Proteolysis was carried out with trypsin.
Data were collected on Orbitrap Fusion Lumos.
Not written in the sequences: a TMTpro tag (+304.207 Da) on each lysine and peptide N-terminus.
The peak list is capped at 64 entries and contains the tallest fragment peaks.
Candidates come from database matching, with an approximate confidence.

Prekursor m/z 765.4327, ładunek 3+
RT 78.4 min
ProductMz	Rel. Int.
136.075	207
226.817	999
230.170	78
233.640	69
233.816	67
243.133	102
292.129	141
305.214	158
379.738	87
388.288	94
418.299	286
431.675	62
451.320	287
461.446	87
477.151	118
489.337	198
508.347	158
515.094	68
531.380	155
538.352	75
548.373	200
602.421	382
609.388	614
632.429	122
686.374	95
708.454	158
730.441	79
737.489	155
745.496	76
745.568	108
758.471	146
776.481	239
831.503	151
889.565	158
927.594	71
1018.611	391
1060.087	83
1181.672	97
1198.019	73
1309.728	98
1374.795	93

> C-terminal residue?
Residue: lysine (K).

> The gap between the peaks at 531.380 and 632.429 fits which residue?
Observed difference: 101.049. Matching residue: threonine (T). Residue mass: 101.048.

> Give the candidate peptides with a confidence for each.
LITGSLEYQYNVTGK
Match probability: 99%
Alternative assignments: none

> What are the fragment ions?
[(451.32, "y1"), (508.35, "y2"), (609.39, "y3"), (708.45, "y4"), (418.30, "b1"), (531.38, "b2"), (632.43, "b3"), (776.48, "b5"), (889.57, "b6"), (1018.61, "b7"), (1181.67, "b8"), (1309.73, "b9"), (758.47, "b5-H2O"), (243.13, "internal LE"), (292.13, "internal YQ"), (136.08, "imm. Y"), (305.21, "tag ion")]

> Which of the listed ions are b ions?
b1, b2, b3, b5, b6, b7, b8 and b9.

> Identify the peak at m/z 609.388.
That's y3 at m/z 609.388, in other words the last 3 residues (TGK), charge 1+.

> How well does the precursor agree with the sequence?
Computed m/z 765.4344, giving -2.3 ppm error.

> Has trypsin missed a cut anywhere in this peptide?
No missed sites.